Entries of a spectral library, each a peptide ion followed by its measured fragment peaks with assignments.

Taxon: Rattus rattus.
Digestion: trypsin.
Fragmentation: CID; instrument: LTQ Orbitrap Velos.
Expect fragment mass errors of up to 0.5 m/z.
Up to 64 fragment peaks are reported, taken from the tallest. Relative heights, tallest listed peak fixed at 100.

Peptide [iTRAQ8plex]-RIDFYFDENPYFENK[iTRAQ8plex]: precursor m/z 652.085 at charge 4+
219.31	2	?
233.13	2	?
277.21	2	?
305.39	1	?
338.99	1	?
345.30	1	?
412.75	2	?
421.22	4	?
421.90	1	?
451.41	11	y1
452.36	8	?
500.39	2	b5^2+
502.37	3	?
521.31	5	?
529.21	1	?
534.80	13	?
537.24	2	?
539.31	4	?
542.55	2	?
548.36	2	y2-NH3
551.44	9	y6^2+
564.49	2	?
565.41	18	y2
566.42	3	y2 iso1
574.17	10	b6^2+
580.00	11	?
583.66	4	?
589.34	7	?
606.41	4	?
624.47	5	?
675.72	2	?
676.50	3	y3-H2O
677.48	5	y3-NH3
678.46	1	y3-NH3 iso1
689.47	2	?
694.48	17	y3
695.67	9	y3 iso1
696.55	4	?
744.62	3	?
753.17	100	b9^2+
754.06	14	?
768.12	6	?
790.46	2	?
791.30	1	?
795.51	2	?
796.51	4	?
797.24	2	?
801.67	2	?
823.58	2	?
824.55	5	y4-NH3
825.61	2	y4-NH3 iso1
841.55	21	y4
842.58	8	y4 iso1
843.53	1	?
868.74	1	?
869.61	2	?
874.64	3	?
883.24	41	b11^2+
884.07	11	?
956.76	8	b12^2+
957.69	3	?
1021.25	3	b13^2+
1086.87	2	?
1087.70	2	?
ID confidence: 99%